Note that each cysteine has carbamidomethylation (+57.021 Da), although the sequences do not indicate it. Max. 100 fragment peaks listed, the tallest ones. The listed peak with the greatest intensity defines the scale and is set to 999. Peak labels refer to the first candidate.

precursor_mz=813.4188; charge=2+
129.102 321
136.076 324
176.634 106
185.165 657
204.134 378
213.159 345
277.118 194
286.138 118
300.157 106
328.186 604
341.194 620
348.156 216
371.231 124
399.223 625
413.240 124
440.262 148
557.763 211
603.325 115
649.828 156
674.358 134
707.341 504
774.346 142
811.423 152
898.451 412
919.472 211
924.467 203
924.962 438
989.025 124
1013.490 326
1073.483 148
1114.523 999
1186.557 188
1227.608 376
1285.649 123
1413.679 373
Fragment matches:
y2 +GK: 204.134
y3 +H: 341.194
y4 +V: 440.262
y5 +Y: 603.325
y6 +A: 674.358
y7 +H: 811.423
y8 +S: 898.451
y9 +D: 1013.490
y10 +T: 1114.523
y10++: 557.763
y11 +I: 1227.608
y12++ +A: 649.828
y13 +D: 1413.679
y13++: 707.341
b2 +LV: 213.159
b3 +D: 328.186
b4 +A: 399.223
b11: 1186.557
b12 +V: 1285.649
y1-H2O: 129.102
a2: 185.165
a4: 371.231
internal VDA: 286.138
internal DAI: 300.157
Y immonium: 136.076
Suggested sequence: LVDAITDSHAYVHGK
Confidence in the match: 99%
Mods: none
Intensity explained: 82%
From protein: Nitrogenase molybdenum-iron protein beta chain (nifK, Q0RAV6)
Position in protein: 360-374
Organism: Frankia alni
Order not shown by the fragments: L1-V2, G14-K15

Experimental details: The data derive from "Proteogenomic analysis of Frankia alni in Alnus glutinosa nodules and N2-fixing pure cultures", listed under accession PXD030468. The analysed material came from Frankia alni. Sample conditions: strain: ACN14a. Digestion of the proteins employed trypsin. The measurements were made on Q Exactive HF.